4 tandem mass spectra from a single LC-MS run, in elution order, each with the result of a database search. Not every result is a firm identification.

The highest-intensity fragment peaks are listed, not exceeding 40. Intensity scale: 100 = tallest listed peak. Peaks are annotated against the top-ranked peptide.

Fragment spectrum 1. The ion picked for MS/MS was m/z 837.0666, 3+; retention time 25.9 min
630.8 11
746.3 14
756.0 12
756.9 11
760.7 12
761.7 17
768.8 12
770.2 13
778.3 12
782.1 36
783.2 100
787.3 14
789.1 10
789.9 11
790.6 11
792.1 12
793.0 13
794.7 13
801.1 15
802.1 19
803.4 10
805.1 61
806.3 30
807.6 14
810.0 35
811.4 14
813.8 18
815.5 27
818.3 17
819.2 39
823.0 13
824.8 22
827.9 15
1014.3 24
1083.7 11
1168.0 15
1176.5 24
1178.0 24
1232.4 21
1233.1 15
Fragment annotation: no ion series assigned
Possible sequences: not identified
Neutral mass: 2508.178 Da

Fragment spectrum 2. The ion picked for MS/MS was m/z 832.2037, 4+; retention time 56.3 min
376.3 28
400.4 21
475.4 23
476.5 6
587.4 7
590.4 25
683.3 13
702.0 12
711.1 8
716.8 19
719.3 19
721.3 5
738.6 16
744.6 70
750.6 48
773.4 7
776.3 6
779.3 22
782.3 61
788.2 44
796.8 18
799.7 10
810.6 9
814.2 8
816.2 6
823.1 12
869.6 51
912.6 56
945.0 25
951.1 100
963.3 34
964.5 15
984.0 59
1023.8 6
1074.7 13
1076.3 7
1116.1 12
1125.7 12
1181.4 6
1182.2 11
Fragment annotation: {"376.3": "y_1", "475.4": "y_2", "590.4": "y_3", "719.3": "y_4", "587.4": "b_1", "400.4": "b_3++", "683.3": "b_13+++", "1074.7": "b_14++", "716.8": "b_14+++", "750.6": "b_15+++", "788.2": "b_16+++", "869.6": "b_18+++", "912.6": "b_19+++", "951.1": "b_20+++", "984.0": "b_21+++", "1116.1": "b_15-H2O++", "476.5": "y_2 isotope"}
Possible sequences: {"(+229.16)-K(+229.16)PDGVK(+229.16)ESTESSNTTIEDEDVK(+229.16) as its M+1 isotope": "98%"}
Backbone bonds with an ion: 10 of 21 | Organism: Homo sapiens | Neutral mass: 3324.786 Da (M+1 peak)

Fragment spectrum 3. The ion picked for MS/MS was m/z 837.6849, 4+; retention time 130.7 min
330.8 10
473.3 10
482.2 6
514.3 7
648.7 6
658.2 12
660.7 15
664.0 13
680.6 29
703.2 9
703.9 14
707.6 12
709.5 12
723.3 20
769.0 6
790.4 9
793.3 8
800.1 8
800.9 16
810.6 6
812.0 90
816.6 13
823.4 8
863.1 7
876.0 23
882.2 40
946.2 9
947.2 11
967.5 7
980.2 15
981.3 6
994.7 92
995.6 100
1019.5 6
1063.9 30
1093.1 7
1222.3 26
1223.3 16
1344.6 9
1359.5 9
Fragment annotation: {"330.8": "y_3++", "707.6": "y_10++", "800.9": "y_12++", "882.2": "y_13++", "946.2": "y_14++", "994.7": "y_15++", "664.0": "y_15+++", "1063.9": "y_16++", "709.5": "y_16+++", "790.4": "y_18+++", "823.4": "y_19+++", "876.0": "y_21+++", "967.5": "y_23+++", "723.3": "b_4", "980.2": "b_7", "1222.3": "b_9", "1359.5": "b_10", "680.6": "b_10++", "793.3": "b_12++", "1344.6": "b_22++", "514.3": "y_2-H2O", "863.1": "b_6-H2O", "981.3": "b_7 isotope", "1223.3": "b_9 isotope"}
Possible sequences: {"(+229.16)-FAC(+57.02)N(+0.98)GTVIEHPEYGEVIQLQGDQRK(+229.16)": "95%"}
Backbone bonds with an ion: 11 of 24 | Neutral mass: 3346.710 Da

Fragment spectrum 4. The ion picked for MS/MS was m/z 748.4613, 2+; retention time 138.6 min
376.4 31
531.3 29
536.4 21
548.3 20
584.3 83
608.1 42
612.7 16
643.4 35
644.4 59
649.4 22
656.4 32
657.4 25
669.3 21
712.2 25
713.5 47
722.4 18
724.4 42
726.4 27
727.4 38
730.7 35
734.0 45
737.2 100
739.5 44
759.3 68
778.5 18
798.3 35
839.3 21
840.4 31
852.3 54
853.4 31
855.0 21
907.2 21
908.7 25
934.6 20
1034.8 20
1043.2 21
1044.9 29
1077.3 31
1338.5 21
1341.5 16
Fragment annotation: {"376.4": "y_1", "737.2": "y_4", "852.3": "y_5", "531.3": "b_3", "644.4": "b_4", "759.3": "b_5", "739.5": "prec-H2O++", "853.4": "y_5 isotope"}
Possible sequences: {"(+229.16)-STLIN(+0.98)TLFK(+229.16)": "90%"}
Backbone bonds with an ion: 4 of 8 | Organism: Homo sapiens | Neutral mass: 1494.908 Da

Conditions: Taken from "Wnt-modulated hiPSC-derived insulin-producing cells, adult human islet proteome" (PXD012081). The sample was taken from Homo sapiens. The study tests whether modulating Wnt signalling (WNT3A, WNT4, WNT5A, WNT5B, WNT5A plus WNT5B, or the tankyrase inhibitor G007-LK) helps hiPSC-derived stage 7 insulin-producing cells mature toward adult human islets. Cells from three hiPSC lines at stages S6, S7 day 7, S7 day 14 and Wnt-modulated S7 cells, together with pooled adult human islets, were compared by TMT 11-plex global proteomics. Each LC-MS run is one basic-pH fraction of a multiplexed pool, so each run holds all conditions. Sample details: run type: fraction series; material: hiPSC-derived pancreatic endocrine cells and adult pancreatic islets (mixed in TMT pool); extract: basic pH reversed-phase peptide fraction. The protease used was trypsin. Instrument: Orbitrap Fusion; fragmentation: CID. Low-resolution MS/MS; allow 0.5 m/z on fragment masses.